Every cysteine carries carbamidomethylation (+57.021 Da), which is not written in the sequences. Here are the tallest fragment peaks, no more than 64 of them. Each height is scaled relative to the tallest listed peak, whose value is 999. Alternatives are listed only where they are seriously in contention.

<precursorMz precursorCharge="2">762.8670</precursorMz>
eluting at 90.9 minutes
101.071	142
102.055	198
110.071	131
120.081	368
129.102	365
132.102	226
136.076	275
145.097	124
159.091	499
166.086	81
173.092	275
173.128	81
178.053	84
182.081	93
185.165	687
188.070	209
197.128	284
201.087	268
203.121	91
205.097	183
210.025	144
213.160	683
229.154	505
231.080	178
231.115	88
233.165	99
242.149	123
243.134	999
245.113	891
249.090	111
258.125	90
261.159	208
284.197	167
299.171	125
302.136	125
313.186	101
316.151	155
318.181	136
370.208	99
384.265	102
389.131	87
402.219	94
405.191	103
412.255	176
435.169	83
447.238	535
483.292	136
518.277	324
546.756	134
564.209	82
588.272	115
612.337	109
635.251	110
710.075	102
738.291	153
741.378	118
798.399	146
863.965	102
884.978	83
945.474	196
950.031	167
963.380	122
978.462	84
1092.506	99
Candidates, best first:
#1 VLAGAAEEGFM[Oxidation]TAEL	0.99
Modified residues: oxidation on M11; Molecular formula: C66H105N15O24S; Precursor error: +1.1 ppm; Explained intensity: 35%; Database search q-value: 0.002; From protein: Guanine nucleotide-binding protein G(i) subunit alpha-1 (GNAI1, P63096); Taxon: Homo sapiens; Observed mass: 1523.719 Da
Labelled peaks:
132.10: y1 +L
213.16: b2 +VL
284.20: b3 +A
412.26: b5 +GA
483.29: b6 +A
612.34: b7 +E
741.38: b8 +E
798.40: b9 +G
945.47: b10 +F
1092.51: b11 +M[Oxidation]
243.13: y2-18
185.17: a2
242.15: LAG internal
302.14: TAE internal
313.19: LAGA internal
102.06: Imm-E
120.08: Imm-F

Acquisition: The sample was prepared from Homo sapiens. Conditions of this sample: material: prefrontal cortex, sarkosyl-insoluble filament extract; clinical group: FTLD-TDP type C; extract: sarkosyl-insoluble, chymotrypsin digest; fraction: 1. The proteins had been digested by chymotrypsin. The peptide ions were fragmented by HCD; the mass spectrometer was Q Exactive Plus.